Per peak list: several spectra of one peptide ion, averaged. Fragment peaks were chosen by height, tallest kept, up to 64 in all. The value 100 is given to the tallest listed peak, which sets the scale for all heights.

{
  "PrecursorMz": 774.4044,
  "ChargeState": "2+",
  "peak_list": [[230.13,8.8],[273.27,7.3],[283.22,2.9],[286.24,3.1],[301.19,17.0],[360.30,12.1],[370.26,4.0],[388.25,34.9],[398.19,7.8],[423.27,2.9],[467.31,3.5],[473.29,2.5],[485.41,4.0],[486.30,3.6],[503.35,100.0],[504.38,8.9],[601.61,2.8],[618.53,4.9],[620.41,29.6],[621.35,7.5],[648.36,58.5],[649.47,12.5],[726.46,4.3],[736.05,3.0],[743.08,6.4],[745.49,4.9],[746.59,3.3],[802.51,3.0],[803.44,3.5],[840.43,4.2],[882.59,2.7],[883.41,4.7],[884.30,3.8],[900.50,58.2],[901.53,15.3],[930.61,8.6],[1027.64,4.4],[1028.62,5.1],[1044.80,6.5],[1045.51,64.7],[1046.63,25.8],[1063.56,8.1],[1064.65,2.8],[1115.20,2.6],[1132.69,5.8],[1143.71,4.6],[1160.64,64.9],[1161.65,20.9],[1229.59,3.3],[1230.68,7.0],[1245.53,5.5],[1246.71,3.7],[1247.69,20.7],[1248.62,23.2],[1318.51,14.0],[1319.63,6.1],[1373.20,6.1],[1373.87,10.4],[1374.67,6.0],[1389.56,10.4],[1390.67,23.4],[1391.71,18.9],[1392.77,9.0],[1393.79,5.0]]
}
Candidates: {"[TMT6plex]-ASPYPGQDSLQR": "99%"}
Modifications: a TMT 6/10/11-plex tag on the N-terminus
Monoisotopic mass: 1546.7943 Da
Cleavages seen: 11 of 11
Peak annotations: 503.35: y4 | 803.44: y7 | 900.50: y8 | 1063.56: y9 | 1160.64: y10 | 1247.69: y11 | 301.19: b1 | 388.25: b2 | 648.36: b4 | 745.49: b5 | 802.51: b6 | 930.61: b7 | 1045.51: b8 | 1132.69: b9 | 1245.53: b10 | 1373.87: b11 | 286.24: y2-17 | 398.19: y3-18 | 882.59: y8-18 | 883.41: y8-17 | 1229.59: y11-18 | 1230.68: y11-17 | 370.26: b2-18 | 467.31: b3-18 | 1027.64: b8-18 | 1028.62: b8-17 | 273.27: a1 | 360.30: a2 | 620.41: a4 | 504.38: y4+i | 649.47: b4+i | 901.53: y8+i | 1046.63: b8+i | 1064.65: y9+i | 1161.65: y10+i | 1246.71: b10+i | 1374.67: b11+i

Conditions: The specimen is from Zea mays. The method of fragmentation was CID. Fragment m/z values are accurate only to about 0.5.